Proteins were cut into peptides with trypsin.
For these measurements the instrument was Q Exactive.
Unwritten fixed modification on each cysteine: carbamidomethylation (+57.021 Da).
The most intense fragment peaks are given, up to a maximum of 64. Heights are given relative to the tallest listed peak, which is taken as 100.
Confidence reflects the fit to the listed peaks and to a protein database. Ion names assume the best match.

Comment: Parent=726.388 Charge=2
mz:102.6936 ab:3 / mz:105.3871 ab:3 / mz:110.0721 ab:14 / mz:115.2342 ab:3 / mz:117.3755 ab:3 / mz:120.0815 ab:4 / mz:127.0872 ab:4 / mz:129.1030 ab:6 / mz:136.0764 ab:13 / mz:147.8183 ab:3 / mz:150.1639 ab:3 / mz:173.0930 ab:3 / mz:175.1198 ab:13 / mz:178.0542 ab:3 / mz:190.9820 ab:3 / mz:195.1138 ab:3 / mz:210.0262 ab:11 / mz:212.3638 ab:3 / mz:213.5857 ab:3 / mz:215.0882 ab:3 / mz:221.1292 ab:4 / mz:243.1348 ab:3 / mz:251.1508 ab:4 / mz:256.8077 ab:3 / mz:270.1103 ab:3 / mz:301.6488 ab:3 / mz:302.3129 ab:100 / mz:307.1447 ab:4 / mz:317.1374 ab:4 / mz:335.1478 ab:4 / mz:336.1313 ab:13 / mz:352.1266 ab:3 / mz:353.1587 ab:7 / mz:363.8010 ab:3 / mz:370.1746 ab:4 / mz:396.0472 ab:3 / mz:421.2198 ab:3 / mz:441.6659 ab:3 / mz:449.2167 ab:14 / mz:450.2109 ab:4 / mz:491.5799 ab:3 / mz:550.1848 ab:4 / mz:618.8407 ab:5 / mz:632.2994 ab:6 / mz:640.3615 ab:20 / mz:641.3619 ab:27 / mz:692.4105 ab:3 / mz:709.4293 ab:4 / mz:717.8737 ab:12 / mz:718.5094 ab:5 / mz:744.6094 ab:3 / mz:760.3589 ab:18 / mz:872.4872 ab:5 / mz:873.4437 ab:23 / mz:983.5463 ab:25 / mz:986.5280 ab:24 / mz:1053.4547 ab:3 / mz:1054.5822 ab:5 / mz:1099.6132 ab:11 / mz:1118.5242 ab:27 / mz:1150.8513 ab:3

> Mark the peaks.
175.1198 y1+, 632.2994 y6+, 760.3589 y7+, 873.4437 y8+, 986.5280 y9+, 1099.6132 y10+, 618.8407 y11++, 353.1587 b3+, 692.4105 b6+, 370.1746 y3-NH3+, 335.1478 b3-H2O+, 336.1313 b3-NH3+, 449.2167 b4-NH3+, 717.8737 parent-NH3++, 110.0721 Imm-H

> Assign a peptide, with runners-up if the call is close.
QSHLLLQSSAPDR
Confidence in the match: 99%
Other possibilities: none

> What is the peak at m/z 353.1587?
That's b3+ at m/z 353.1587, in other words the first 3 residues (QSH), charge 1+.

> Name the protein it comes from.
Shootin-1 (SHTN1, A0A3Q1MCX8), residues 248 to 260.

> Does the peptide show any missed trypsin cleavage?
Count: 0.